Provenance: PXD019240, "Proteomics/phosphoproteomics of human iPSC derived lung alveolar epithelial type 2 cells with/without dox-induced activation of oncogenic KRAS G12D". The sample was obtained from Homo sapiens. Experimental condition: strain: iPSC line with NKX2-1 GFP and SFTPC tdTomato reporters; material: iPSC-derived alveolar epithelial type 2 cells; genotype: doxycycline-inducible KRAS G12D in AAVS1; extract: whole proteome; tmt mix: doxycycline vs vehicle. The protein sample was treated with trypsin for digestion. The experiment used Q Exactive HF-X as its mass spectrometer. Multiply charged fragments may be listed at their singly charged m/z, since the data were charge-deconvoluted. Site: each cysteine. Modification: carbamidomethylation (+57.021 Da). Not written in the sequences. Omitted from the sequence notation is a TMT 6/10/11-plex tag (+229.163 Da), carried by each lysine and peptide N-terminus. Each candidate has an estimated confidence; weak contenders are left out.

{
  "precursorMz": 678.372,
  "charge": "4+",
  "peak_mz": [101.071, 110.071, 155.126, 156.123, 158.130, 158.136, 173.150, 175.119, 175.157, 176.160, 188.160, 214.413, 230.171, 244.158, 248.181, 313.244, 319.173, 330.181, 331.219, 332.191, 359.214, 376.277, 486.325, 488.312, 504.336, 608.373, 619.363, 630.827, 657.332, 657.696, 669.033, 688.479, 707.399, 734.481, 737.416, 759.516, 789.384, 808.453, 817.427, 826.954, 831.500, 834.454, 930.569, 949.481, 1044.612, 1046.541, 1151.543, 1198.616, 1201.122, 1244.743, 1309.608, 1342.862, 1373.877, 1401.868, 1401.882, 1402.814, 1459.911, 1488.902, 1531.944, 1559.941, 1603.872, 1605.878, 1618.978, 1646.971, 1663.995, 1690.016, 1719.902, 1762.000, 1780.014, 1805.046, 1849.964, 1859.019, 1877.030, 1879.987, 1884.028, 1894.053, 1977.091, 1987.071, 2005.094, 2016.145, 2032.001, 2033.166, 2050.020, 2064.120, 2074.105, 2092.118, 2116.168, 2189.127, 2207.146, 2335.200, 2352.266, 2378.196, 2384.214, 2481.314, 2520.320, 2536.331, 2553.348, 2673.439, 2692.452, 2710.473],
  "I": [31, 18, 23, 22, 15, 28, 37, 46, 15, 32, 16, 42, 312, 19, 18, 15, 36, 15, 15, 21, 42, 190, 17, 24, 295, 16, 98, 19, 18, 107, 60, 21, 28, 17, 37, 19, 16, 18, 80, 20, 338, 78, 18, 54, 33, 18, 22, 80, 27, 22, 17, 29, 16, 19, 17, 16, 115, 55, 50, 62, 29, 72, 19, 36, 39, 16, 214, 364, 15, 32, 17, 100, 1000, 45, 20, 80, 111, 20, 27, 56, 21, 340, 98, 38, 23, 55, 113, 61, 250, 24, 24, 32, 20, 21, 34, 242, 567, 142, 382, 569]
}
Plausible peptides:
1. EKDVNKSASDDQSDQK - very high, 99%
Chemical formula: C102[13C]16H196N26[15N]4O41; Calculated monoisotopic mass: 2709.4592 Da; Cleavages seen: 14 of 15; Protein match: Prolyl 4-hydroxylase subunit alpha-1 (P4HA1, P13674); Position in protein: 255-270; Species: Homo sapiens
Fragment ions: 101.071 -> imm. Q; 230.171 -> intact tag; 244.158 -> y2-NH3^2; 331.219 -> a1; 359.214 -> b1; 376.277 -> y1; 486.325 -> y2-H2O; 504.336 -> y2; 619.363 -> y3; 669.033 -> b12^3; 688.479 -> a2; 817.427 -> y5-NH3; 831.500 -> b3; 834.454 -> y5; 930.569 -> b4; 949.481 -> y6; 1044.612 -> b5; 1151.543 -> y8; 1309.608 -> y10; 1373.877 -> a6; 1401.868 -> b6; 1488.902 -> b7; 1531.944 -> a8; 1559.941 -> b8; 1618.978 -> a9; 1646.971 -> b9; 1762.000 -> b10; 1859.019 -> b11-H2O; 1877.030 -> b11; 1879.987 -> y13; 1977.091 -> a12; 1987.071 -> b12-H2O; 2005.094 -> b12; 2064.120 -> a13; 2074.105 -> b13-H2O; 2092.118 -> b13; 2189.127 -> b14-H2O; 2207.146 -> b14; 2335.200 -> b15; 2352.266 -> y15; 2710.473 -> parent